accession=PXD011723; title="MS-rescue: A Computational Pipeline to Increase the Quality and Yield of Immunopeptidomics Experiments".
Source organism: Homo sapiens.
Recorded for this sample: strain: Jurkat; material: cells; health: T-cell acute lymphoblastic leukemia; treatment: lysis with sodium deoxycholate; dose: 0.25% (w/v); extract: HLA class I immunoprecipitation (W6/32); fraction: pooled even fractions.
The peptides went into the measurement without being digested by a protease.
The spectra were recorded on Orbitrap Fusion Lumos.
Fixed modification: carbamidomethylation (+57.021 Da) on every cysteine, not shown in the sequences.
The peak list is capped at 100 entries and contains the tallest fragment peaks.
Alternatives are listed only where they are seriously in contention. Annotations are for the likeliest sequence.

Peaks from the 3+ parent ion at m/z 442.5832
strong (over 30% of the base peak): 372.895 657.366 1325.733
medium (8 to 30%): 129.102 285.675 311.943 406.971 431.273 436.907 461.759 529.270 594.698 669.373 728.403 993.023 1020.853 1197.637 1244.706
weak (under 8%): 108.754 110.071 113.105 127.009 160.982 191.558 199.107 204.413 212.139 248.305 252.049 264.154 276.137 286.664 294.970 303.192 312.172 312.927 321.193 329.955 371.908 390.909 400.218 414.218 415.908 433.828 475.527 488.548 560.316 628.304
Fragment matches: 657.366 -> y5, 1325.733 -> precursor, 129.102 -> y1-18, 669.373 -> b6, 461.759 -> y8^2, 1197.637 -> y10, 436.907 -> precursor-17^3, 728.403 -> y6, 431.273 -> y3, 560.316 -> y4, 276.137 -> b2, 212.139 -> b2-64
Sequence: KM[Oxidation]KPPAPEQRK (prob. 0.99)
Elemental formula: C57H100N18O16S
Matched intensity: 51%
Backbone bonds with an ion: 7 of 10
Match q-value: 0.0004
Protein match: Nuclear protein MDM1 (MDM1, Q8TC05)
Location: 546-556
Order taken from the database: Q9-K11